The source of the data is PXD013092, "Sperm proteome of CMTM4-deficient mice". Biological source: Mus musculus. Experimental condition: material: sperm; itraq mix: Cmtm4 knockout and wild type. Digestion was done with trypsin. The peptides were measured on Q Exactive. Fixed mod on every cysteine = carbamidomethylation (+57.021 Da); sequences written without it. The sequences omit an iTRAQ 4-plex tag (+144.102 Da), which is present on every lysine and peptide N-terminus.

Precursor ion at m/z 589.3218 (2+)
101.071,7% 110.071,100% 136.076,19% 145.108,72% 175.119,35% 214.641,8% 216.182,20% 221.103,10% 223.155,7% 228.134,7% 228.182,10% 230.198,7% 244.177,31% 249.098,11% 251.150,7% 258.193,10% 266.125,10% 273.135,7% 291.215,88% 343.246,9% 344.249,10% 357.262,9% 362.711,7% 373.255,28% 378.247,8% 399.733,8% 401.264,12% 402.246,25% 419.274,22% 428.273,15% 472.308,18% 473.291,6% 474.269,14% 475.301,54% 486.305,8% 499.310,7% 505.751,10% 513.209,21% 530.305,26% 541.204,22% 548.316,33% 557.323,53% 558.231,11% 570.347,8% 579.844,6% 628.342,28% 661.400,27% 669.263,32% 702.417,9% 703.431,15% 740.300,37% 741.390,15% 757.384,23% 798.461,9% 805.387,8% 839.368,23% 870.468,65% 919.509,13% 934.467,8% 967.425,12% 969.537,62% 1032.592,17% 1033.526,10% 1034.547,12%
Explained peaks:
m/z 145.108: whole tag
m/z 175.119: y1
m/z 216.182: a1
m/z 244.177: b1
m/z 357.262: b2
m/z 373.255: y3
m/z 486.305: b3
m/z 557.323: parent-CH4SO²⁺
m/z 628.342: y6-CH4SO
m/z 741.390: b6-CH4SO
m/z 757.384: y7-CH4SO
m/z 805.387: b6
m/z 870.468: y8-CH4SO
m/z 934.467: y8
ID: VLEGM(+15.99)DVVR [90%]
Formula: C47[13C]3H88N13[15N]O16S; Monoisotopic mass: 1176.6294 Da; Intensity explained: 30%; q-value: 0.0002; Organism: Mus musculus; Residues whose order the peaks leave open: G4-D6